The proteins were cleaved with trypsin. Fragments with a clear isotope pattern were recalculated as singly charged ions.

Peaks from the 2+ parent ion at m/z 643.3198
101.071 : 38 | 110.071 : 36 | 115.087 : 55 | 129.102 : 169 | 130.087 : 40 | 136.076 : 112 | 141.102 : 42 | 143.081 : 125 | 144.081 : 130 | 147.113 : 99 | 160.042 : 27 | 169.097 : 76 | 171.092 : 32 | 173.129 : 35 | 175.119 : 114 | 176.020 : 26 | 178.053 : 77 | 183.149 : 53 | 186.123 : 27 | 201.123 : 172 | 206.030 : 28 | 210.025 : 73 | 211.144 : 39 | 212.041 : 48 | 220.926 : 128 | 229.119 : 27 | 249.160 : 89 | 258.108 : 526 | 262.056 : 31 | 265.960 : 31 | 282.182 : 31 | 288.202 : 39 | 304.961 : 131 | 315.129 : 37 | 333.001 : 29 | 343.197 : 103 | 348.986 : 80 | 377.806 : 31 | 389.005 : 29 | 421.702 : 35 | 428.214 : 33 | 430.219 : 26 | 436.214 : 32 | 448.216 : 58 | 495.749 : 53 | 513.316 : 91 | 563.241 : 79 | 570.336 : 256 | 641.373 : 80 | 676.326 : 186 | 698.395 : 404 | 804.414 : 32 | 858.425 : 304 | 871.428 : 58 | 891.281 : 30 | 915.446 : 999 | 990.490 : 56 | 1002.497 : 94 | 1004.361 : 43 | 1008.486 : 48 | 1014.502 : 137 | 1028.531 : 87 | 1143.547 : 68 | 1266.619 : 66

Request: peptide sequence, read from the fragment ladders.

Precursor m/z 643.3198, charge 2+, neutral mass 1284.625 Da.

y-ion ladder, read starting at the C-terminus, from H2O plus a proton (19.018):
y1 175.119: +156.101 = R
y2 288.202: +113.083 = L/I
y? 513.316: +225.114 = tentatively P + Q, order unknown
y? 570.336: +57.020 = G
y? 641.373: +71.037 = A
y? 698.395: +57.022 = G
y? 858.425: +160.030 = C(+57.02)
y? 915.446: +57.021 = G
y? 1028.531: +113.085 = L/I
Subtracting the last y ion from MH+: 257.10 = tentatively A + W, or C(+57.02) + P, or E + Q, order unknown

b series | from N-terminus | start H+ (1.007):
b2 143.081: +142.074 = a mass that would fit A + A
b3 258.108: +115.027 = D
b5 428.214: +170.106 = tentatively A + V, or G + L/I, order unknown

So far the sequence reads <gap 142.074>DLGC(cam)GAG<gap 225.114>LR, with masses in place of the unread parts. Read L as L or I.

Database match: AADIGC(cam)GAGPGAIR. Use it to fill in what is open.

- AA: calculated 142.074, observed 142.074
- PGA: calculated 225.111, observed 225.114
Its calculated mass is 1284.624 Da, and the precursor gives 1284.625.

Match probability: 99%
What each peak is:
115.087: a2
143.081: b2
175.119: y1
201.123: int(DI-CO)
229.119: int(DI)
258.108: b3
288.202: y2
428.214: b5
513.316: y5
570.336: y6
641.373: y7
698.395: y8
858.425: y9
915.446: y10
1028.531: y11